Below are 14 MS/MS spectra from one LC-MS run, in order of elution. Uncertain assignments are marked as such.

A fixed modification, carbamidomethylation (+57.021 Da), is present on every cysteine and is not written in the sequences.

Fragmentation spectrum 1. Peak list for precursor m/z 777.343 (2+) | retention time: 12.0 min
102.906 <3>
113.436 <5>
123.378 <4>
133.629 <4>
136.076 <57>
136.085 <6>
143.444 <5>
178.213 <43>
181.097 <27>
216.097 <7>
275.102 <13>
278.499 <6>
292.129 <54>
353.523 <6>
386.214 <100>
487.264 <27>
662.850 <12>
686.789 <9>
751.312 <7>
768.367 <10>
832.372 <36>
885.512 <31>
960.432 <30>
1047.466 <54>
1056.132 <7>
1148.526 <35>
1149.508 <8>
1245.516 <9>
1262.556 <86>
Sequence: unidentified

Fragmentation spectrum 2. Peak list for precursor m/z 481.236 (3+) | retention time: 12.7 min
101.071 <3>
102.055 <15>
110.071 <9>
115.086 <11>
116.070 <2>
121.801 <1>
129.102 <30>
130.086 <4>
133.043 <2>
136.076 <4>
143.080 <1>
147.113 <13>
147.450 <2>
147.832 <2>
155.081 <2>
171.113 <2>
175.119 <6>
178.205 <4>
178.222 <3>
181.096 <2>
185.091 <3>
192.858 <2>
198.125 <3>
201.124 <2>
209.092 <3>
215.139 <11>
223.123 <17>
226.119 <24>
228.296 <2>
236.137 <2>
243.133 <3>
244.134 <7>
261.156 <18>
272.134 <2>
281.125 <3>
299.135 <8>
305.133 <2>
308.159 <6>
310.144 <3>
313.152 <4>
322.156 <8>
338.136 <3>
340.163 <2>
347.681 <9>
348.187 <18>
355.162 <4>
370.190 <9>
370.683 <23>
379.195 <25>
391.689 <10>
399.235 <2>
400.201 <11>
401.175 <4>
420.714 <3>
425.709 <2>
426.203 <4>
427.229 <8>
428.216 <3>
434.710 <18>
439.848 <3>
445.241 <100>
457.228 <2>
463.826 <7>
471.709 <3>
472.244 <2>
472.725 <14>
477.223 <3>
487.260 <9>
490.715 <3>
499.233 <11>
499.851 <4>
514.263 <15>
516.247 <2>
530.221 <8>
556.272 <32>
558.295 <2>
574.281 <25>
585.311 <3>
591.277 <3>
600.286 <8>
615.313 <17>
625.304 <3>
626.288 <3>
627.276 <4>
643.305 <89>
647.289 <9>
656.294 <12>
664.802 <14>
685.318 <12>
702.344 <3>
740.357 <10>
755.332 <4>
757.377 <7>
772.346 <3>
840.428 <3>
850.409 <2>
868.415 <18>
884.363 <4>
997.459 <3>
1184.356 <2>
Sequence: no reliable match

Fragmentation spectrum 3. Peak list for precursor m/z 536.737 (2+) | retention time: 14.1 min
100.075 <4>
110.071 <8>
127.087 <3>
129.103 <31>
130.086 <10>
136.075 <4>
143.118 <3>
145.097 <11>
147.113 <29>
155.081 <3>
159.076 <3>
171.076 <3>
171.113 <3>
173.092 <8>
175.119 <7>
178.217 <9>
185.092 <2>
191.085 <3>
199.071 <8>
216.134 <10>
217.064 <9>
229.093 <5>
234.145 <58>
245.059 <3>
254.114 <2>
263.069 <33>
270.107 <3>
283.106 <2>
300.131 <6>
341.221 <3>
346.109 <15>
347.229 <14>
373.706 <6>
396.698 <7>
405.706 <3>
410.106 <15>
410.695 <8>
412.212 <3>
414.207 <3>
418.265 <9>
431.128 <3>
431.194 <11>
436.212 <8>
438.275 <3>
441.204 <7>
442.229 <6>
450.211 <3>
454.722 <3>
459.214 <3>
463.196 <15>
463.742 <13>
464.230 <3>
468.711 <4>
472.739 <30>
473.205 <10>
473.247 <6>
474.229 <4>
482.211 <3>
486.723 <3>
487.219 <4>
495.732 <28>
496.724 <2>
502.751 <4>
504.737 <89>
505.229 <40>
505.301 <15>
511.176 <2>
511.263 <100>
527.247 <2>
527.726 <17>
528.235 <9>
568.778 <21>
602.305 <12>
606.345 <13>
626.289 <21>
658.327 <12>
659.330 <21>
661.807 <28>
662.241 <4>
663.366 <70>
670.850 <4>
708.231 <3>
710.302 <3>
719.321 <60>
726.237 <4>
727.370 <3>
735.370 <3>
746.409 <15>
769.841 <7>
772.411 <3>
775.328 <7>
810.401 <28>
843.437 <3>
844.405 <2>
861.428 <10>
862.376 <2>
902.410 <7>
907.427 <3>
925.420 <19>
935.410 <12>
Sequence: M[Oxidation]DM[Oxidation]GTSALSK (confident)
Bond coverage: 9 of 9
Fragment annotation: y1-H2O 129.10 | y1-NH3 130.09 | y1 147.11 | b2-CH4SO 199.07 | y2-H2O 216.13 | y2 234.15 | b2-H2O 245.06 | b2 263.07 | b3-CH4SO 346.11 | y3 347.23 | y8-CH4SO(2+) 373.71 | y8-H2O(2+) 396.70 | y8(2+) 405.71 | b3 410.11 | y4 418.27 | precursor-CH4SO(2+) 504.74 | y5 505.30 | precursor-H2O(2+) 527.73 | precursor-H2O(2+) 13C 528.24 | y6 606.35 | b7-CH4SO 662.24 | y7 663.37 | b7-H2O 708.23 | b7 726.24 | y8-CH4SO 746.41 | b8-CH4SO 775.33 | y8 810.40 | y9-CH4SO 861.43 | y9-H2O 907.43 | y9 925.42

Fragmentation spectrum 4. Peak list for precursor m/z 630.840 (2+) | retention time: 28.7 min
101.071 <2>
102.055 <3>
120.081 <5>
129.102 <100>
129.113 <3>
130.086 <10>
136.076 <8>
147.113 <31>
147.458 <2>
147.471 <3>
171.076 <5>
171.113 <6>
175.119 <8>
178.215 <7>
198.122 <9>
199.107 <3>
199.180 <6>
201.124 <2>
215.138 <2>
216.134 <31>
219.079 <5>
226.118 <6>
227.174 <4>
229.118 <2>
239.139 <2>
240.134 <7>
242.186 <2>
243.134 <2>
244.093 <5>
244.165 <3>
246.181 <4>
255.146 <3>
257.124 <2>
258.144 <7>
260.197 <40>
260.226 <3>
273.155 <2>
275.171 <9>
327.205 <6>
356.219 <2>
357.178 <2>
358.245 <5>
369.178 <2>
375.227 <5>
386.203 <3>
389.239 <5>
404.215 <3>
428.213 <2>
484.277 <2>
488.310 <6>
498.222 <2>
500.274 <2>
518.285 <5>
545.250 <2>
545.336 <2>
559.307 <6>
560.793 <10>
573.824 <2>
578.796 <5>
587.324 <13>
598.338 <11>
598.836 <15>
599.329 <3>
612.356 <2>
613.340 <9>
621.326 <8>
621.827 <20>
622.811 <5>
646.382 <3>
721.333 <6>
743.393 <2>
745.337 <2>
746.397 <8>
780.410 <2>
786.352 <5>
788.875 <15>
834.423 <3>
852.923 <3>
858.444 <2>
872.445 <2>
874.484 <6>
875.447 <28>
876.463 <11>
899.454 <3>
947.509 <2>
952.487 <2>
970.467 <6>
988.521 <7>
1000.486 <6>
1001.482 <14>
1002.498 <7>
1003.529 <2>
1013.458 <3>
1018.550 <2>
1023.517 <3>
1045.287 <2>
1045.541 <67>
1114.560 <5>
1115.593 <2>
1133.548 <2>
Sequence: unknown

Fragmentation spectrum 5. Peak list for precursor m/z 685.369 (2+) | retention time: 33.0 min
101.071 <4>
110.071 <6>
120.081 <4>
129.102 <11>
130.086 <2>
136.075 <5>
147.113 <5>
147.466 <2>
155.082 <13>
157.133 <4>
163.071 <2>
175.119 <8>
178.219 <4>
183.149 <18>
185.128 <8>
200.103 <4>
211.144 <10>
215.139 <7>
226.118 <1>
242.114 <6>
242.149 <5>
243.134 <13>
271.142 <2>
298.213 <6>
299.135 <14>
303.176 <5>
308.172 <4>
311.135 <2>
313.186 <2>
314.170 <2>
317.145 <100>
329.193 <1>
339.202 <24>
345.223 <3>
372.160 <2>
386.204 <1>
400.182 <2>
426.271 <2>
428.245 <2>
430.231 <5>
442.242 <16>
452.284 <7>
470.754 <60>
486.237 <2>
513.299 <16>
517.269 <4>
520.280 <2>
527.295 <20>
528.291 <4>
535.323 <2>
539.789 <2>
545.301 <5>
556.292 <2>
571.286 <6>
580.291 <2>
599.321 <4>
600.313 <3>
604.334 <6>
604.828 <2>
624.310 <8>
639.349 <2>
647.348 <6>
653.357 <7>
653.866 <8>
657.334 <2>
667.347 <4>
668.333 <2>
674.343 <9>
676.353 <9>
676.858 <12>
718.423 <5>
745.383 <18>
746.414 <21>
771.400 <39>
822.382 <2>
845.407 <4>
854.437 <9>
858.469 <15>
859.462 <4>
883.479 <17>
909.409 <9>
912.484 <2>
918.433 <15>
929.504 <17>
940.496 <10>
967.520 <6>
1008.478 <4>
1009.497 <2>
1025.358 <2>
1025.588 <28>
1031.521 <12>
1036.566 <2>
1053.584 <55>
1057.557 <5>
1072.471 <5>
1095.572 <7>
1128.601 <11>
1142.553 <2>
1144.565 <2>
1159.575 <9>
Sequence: no reliable match

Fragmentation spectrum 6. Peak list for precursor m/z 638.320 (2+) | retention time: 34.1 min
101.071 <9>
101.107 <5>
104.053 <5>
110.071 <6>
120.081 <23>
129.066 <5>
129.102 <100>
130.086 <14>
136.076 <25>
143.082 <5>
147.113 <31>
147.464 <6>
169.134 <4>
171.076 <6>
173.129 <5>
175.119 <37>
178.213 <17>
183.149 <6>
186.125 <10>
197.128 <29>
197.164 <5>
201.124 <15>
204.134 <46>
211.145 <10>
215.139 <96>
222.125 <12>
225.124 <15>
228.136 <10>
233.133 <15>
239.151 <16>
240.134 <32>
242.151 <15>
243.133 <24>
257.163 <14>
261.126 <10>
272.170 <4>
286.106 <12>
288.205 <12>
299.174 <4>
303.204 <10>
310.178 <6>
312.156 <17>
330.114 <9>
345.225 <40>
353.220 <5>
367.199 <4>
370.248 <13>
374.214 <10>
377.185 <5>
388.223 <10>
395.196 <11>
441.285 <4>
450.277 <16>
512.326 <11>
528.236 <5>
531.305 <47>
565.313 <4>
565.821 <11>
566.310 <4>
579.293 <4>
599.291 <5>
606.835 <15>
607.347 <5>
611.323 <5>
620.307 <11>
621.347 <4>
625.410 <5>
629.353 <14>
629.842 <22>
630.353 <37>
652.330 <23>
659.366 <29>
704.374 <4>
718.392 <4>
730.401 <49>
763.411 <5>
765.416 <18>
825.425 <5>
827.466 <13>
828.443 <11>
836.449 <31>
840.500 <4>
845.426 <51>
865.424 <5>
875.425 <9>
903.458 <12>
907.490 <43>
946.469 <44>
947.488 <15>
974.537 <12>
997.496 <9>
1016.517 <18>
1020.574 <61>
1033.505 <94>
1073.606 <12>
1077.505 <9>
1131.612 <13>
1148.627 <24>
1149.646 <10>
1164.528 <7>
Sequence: ELSTDAQWGIR (confident)
Bond coverage: 9 of 10
Fragment annotation: immonium Q 101.07 | y1 175.12 | a2 215.14 | b2-H2O 225.12 | b2 243.13 | y2 288.21 | b3-H2O 312.16 | y3 345.23 | b5-H2O 528.24 | y4 531.31 | y5 659.37 | y6 730.40 | y7 845.43 | y8 946.47 | y9 1033.51

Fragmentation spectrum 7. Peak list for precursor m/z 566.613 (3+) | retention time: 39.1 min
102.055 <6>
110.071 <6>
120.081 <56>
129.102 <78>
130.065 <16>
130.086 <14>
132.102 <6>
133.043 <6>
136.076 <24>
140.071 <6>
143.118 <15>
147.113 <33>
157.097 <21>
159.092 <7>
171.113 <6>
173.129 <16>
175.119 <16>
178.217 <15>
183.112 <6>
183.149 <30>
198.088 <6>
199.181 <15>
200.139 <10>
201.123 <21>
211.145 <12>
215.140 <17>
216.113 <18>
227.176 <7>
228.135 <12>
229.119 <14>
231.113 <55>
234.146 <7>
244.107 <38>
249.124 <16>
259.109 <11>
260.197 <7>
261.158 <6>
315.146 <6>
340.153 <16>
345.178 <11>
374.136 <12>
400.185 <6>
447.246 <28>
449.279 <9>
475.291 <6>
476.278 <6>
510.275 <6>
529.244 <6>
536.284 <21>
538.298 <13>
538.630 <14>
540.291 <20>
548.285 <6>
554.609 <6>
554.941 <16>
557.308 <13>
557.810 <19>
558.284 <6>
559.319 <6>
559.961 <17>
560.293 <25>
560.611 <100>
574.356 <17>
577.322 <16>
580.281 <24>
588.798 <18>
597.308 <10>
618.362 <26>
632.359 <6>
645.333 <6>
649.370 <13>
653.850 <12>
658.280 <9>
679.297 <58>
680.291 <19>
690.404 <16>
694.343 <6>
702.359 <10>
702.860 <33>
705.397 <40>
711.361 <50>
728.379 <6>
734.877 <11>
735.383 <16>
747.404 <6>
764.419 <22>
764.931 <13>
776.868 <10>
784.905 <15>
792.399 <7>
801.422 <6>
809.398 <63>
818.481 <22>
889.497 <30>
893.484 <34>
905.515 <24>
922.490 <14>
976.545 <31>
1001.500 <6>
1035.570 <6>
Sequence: unassigned

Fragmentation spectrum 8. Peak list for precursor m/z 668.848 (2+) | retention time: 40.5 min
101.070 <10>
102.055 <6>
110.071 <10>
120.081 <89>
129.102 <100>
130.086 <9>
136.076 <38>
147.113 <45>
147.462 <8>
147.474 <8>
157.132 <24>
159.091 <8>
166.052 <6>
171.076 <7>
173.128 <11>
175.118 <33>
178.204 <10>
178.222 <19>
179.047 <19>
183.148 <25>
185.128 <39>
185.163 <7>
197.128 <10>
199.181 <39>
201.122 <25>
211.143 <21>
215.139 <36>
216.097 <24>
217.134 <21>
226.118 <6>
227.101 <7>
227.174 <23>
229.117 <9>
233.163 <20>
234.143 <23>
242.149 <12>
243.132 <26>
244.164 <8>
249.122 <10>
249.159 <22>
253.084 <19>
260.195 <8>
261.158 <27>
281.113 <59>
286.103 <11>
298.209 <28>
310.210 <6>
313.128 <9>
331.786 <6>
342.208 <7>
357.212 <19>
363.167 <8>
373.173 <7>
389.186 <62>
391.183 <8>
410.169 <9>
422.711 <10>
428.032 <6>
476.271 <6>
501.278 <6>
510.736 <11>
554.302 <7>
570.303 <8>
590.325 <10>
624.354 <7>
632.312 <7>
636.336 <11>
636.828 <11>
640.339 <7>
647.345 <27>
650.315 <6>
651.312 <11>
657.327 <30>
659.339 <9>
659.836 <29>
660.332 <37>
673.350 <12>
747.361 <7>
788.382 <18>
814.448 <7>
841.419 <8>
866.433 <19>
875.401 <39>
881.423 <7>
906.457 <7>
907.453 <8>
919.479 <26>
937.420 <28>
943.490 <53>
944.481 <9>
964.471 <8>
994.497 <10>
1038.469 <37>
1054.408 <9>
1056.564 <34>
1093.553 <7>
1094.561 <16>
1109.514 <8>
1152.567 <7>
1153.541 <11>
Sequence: none found

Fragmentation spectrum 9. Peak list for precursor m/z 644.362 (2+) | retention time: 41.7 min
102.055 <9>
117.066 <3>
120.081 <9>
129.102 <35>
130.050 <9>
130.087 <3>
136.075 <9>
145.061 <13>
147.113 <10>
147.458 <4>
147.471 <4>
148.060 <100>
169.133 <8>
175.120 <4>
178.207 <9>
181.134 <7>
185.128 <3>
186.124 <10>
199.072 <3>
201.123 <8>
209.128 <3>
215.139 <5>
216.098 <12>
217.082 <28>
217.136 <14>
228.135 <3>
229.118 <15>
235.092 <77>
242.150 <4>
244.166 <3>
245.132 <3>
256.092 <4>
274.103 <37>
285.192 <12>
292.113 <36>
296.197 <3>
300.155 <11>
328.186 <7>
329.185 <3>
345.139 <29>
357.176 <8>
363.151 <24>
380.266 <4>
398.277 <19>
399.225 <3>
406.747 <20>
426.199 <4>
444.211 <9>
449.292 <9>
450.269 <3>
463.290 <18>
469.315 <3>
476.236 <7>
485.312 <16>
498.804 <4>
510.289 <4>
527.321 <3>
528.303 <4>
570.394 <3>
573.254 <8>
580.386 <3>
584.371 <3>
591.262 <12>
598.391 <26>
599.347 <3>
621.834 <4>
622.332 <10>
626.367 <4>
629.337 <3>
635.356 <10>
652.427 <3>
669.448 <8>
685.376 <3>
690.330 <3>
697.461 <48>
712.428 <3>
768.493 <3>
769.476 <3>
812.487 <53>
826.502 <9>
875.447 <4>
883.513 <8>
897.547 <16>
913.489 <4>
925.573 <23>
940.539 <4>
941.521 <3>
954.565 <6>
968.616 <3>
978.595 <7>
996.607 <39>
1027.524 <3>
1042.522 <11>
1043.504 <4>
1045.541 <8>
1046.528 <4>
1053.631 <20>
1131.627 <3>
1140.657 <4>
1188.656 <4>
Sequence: AYGVPVKPMTPK (unlikely)
Fragment annotation: y1-H2O 129.10 | y1-NH3 130.09 | immonium Y 136.08 | y1 147.11 | y2 244.17 | y3-NH3 328.19 | y3-NH3 13C 329.19 | b8(2+) 406.75 | y9(2+) 498.80 | y10(2+) 527.32 | precursor-H2O(2+) 635.36 | b8 812.49 | y8 897.55 | y9-H2O 978.60 | y9 996.61 | b10-NH3 1027.52 | y10 1053.63

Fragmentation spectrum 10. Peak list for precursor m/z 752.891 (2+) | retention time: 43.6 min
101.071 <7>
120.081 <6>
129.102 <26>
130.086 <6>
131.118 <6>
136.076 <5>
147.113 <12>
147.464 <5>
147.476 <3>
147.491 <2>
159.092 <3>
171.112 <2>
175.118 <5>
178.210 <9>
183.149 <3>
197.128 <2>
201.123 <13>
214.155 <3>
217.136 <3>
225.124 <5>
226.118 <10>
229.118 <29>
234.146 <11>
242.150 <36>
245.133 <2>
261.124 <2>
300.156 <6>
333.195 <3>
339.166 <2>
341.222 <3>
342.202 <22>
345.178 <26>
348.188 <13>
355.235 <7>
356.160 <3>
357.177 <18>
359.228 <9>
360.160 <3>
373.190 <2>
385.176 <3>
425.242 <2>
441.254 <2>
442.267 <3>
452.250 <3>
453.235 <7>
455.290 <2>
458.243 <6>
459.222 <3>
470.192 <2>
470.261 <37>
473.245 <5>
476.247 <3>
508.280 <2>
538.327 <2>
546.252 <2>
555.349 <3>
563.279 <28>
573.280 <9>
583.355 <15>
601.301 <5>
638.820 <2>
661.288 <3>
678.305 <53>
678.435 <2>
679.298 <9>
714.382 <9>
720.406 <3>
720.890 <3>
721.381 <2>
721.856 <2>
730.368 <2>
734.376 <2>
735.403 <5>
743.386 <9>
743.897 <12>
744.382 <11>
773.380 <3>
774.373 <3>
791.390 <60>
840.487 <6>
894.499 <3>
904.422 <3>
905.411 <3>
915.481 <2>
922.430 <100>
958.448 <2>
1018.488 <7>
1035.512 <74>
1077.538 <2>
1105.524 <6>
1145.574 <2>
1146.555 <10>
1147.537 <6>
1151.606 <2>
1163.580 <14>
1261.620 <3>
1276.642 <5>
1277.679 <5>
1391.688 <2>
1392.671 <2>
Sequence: no peptide assigned

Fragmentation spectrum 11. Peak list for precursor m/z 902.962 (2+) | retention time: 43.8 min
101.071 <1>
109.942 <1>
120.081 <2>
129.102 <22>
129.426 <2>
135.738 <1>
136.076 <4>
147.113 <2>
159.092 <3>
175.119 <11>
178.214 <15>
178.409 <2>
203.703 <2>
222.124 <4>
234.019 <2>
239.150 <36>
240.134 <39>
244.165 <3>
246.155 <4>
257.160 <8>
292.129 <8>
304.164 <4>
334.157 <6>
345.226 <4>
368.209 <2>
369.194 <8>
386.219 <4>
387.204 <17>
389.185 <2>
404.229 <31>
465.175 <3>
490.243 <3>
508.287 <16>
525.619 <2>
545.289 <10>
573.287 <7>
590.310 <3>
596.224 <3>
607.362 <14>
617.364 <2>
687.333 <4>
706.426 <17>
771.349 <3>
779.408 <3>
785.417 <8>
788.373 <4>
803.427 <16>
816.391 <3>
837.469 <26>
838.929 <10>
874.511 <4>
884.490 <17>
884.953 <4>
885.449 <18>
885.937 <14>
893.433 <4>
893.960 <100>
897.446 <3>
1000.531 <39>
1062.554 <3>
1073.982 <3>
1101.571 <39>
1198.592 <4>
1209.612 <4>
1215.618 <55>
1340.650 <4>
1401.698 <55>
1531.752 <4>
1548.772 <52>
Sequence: QKFWNTYMVVYVAR (confident)
Bond coverage: 13 of 13
Fragment annotation: a1 101.07 | immonium F 120.08 | immonium Y 136.08 | immonium W 159.09 | y1 175.12 | b2-H2O 239.15 | b2-NH3 240.13 | y2 246.16 | b2 257.16 | internal-FW 334.16 | y3 345.23 | b3-H2O 386.22 | b3-NH3 387.20 | b3 404.23 | y4 508.29 | b4-NH3 573.29 | b4 590.31 | y5 607.36 | b5-NH3 687.33 | y6 706.43 | b6-NH3 788.37 | y7 837.47 | y13(2+) 838.93 | precursor-H2O(2+) 893.96 | y8 1000.53 | y9 1101.57 | b9 1198.59 | y10 1215.62 | y11 1401.70 | y12-NH3 1531.75 | y12 1548.77

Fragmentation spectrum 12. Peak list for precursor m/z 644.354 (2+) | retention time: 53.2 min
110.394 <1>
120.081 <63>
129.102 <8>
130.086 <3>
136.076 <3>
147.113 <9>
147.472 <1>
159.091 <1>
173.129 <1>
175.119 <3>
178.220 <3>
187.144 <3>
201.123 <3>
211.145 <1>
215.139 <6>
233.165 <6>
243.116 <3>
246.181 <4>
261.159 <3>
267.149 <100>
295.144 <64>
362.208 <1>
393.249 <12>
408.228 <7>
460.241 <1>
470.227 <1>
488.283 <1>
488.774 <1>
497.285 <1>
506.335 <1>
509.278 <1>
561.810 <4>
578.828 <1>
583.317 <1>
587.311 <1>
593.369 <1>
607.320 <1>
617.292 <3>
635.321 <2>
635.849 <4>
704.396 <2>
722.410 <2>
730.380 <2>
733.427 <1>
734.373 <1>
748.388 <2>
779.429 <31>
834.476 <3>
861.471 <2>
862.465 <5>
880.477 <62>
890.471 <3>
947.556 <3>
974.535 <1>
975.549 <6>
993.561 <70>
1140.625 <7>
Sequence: no confident match

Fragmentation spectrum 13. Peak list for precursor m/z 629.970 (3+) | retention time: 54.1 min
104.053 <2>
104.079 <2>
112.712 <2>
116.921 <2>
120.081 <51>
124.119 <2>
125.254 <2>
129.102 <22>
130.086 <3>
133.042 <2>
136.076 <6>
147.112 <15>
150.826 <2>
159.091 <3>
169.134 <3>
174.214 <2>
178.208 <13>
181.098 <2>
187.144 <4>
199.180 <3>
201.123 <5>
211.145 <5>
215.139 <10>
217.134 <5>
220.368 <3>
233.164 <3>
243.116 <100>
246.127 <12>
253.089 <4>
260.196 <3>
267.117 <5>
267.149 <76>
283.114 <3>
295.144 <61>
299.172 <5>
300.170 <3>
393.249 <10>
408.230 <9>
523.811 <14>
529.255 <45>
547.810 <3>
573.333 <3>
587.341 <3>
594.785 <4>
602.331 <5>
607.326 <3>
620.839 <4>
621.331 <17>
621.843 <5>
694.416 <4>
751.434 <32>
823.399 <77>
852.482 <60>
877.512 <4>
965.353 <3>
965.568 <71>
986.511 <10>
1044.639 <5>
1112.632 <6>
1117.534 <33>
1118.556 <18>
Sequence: no confident match

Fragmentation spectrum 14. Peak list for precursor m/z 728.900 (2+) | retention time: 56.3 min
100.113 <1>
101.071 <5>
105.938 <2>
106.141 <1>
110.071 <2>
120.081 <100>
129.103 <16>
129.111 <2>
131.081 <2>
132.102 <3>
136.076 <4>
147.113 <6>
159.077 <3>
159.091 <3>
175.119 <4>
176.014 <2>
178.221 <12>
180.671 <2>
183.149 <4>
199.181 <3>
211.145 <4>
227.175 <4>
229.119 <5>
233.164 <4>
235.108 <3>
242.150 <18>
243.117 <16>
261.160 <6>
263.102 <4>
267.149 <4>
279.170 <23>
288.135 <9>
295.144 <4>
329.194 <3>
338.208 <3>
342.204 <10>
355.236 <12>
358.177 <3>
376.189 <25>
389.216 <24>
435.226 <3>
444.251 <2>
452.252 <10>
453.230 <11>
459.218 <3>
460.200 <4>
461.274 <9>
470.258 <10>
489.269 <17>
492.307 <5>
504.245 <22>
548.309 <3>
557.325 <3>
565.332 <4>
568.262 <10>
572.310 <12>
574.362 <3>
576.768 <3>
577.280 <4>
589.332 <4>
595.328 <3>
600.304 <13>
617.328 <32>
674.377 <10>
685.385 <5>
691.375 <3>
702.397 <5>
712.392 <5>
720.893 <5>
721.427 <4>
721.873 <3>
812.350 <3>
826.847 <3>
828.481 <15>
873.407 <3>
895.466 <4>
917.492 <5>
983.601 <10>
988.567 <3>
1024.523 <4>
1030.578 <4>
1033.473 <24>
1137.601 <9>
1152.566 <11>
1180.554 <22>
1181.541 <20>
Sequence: not identified

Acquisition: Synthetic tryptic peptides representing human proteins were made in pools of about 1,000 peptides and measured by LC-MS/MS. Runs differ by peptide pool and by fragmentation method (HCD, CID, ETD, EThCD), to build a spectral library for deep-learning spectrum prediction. Experimental condition: run type: standard; material: synthetic tryptic peptide pool. Instrument: Orbitrap Fusion ETD; fragmentation: HCD. Source: synthetic peptides.